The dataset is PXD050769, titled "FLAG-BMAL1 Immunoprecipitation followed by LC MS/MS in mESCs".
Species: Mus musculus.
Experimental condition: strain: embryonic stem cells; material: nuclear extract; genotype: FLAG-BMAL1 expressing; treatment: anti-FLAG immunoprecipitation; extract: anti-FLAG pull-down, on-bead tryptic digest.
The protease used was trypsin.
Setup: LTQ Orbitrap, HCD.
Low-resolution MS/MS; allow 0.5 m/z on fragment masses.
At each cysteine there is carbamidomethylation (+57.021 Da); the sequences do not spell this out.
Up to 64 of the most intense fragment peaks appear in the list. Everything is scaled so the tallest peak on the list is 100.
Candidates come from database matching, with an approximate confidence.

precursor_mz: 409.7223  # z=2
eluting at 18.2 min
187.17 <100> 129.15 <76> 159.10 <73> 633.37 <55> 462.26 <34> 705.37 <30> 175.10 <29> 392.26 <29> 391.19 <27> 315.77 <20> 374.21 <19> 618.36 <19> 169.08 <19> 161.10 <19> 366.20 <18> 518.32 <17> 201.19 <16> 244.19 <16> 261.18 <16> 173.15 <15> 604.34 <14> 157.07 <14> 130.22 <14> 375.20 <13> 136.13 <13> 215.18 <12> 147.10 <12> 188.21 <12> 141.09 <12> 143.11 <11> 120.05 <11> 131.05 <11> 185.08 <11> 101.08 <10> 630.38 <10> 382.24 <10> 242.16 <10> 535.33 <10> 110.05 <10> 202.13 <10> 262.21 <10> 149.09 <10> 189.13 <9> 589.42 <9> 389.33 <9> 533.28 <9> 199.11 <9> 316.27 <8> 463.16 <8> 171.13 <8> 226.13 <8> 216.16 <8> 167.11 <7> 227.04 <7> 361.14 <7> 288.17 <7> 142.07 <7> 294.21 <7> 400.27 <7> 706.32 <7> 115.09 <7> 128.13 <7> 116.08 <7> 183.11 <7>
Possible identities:
* LSDQLSR, probability 0.50
* DQISLSR, probability 0.40
The evidence is split between these peptides.
Observed mass: 817.430 Da
Ions assigned, taking the likeliest candidate: {"175.10": "y1+", "375.20": "y3+", "618.36": "y5+", "705.37": "y6+", "201.19": "b2+", "316.27": "b3+", "157.07": "y1-H2O+", "183.11": "b2-H2O+", "173.15": "a2+", "288.17": "a3+", "706.32": "y6+ iso1"}